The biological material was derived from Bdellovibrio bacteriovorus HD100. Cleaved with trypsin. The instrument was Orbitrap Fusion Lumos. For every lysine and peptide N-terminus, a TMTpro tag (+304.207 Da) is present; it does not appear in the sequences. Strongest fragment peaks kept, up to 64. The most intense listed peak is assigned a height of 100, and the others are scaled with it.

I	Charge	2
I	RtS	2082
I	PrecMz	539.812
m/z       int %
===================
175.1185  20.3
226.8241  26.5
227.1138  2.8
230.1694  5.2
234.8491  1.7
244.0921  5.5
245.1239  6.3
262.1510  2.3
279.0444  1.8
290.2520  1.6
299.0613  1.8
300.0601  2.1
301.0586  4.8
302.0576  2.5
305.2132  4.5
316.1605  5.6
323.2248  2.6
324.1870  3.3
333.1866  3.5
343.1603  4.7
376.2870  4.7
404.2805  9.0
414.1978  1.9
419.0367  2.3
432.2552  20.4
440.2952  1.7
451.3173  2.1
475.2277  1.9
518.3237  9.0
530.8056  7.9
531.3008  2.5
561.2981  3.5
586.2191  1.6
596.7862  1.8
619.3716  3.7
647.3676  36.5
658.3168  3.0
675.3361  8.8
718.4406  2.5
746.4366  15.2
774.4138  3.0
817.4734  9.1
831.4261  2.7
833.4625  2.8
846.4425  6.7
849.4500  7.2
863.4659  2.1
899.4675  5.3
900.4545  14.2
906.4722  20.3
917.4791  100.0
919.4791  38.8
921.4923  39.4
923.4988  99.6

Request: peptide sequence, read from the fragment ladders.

Precursor: m/z 539.812; charge: 2+; neutral mass: 1077.609 Da.

The y ladder begins at 19.018 (water plus a proton) and is read from the C-terminus:
y1 175.1185: +156.1007 = R
y2 262.1510: +87.0325 = S
y3 333.1866: +71.0356 = A
y4 432.2552: +99.0686 = V
y5 561.2981: +129.0429 = E
y6 675.3361: +114.0380 = N
Last y ion to whole peptide (MH+): 403.28 = V with the terminal +304.21

From the N-terminus, the b series, with one proton (1.007) as its origin:
b1 404.2805: +403.2732 = V with the terminal +304.21
b2 518.3237: +114.0432 = N
b3 647.3676: +129.0439 = E
b4 746.4366: +99.0690 = V
b5 817.4734: +71.0368 = A
From the final b ion to the full peptide (MH+, water subtracted): 243.13 = possibly R + S

The matched peptide reads VNEVASR and has a calculated mass of 1077.610 Da.

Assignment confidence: confident
Fragment assignments:
175.1185  y1
245.1239  y2-NH3
262.1510  y2
305.2132  whole tag
316.1605  y3-NH3
333.1866  y3
343.1603  internal NEV
376.2870  a1
404.2805  b1
414.1978  internal NEVA
432.2552  y4
518.3237  b2
530.8056  prec-H2O(2+)
531.3008  prec-NH3(2+)
561.2981  y5
619.3716  a3
647.3676  b3
658.3168  y6-NH3
675.3361  y6
718.4406  a4
746.4366  b4
817.4734  b5